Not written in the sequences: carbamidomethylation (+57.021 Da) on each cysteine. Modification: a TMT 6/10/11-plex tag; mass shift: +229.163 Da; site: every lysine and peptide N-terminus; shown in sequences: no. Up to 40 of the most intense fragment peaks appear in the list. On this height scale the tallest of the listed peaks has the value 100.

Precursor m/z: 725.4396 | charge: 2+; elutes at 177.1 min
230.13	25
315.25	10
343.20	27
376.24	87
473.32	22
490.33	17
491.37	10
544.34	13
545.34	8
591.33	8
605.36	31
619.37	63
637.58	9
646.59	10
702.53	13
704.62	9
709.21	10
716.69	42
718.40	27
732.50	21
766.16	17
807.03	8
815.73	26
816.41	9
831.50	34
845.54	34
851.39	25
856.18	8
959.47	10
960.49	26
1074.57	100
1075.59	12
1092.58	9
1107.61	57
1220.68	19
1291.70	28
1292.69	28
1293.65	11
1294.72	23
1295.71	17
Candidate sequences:
* LFEILNDK, 99%
Error: +0.1 ppm | Cleavages seen: 7 of 7 | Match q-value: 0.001 | Taxon: Homo sapiens | Neutral mass: 1448.865 Da
Peak labels:
mz,ion
376.24,y1
605.36,y3
718.40,y4
831.50,y5
960.49,y6
1107.61,y7
343.20,b1
490.33,b2
619.37,b3
732.50,b4
845.54,b5
959.47,b6
1074.57,b7
315.25,a1
591.33,a3
473.32,y2-H2O or b2-NH3
716.69,prec-H2O++
1075.59,b7 isotope

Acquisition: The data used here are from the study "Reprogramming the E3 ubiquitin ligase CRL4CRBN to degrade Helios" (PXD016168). Sample origin: Homo sapiens. Enzyme: trypsin. Recorded with CID fragmentation (instrument: Orbitrap Fusion Lumos). Fragment masses are of low resolution, good to about 0.5 m/z.